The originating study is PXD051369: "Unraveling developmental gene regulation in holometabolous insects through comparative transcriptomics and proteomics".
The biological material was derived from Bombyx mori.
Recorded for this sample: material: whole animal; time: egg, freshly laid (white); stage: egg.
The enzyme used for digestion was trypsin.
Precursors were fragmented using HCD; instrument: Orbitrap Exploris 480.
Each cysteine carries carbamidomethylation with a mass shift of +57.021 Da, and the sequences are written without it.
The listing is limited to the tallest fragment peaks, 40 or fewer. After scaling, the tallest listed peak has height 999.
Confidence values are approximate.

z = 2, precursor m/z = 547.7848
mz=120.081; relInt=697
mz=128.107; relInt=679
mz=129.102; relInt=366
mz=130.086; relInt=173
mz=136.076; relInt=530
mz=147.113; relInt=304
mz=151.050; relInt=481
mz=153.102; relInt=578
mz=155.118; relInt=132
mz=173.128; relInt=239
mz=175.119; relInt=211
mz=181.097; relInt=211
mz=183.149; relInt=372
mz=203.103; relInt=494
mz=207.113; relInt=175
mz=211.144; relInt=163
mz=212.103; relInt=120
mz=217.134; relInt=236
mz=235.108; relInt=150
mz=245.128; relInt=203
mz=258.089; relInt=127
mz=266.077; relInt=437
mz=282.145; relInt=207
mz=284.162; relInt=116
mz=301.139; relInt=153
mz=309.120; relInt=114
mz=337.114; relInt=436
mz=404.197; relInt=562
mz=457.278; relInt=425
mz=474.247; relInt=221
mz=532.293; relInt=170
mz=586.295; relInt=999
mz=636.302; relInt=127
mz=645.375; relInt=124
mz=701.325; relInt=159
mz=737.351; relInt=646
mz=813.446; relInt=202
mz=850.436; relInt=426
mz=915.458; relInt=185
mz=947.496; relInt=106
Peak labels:
  120.08 imm(F)
  129.10 y1-18
  130.09 y1-17
  147.11 y1
  217.13 a2
  245.13 b2
  474.25 y9^2
  636.30 y6
  737.35 y7
  850.44 y8
  947.50 y9
Top candidate: FPLTSEAAMK, probability 90%
Modifications: none; Chemical formula: C49H79N11O15S; Theoretical neutral mass: 1093.5478 Da; Mass error: +6.6 ppm; Share of listed intensity explained: 28%; Protein match: Ribosomal protein L23A (RpL23A, Q5UAR5); Location: 275-284; Measured neutral mass: 1093.555 Da; Residues the ladder does not order: S5-M9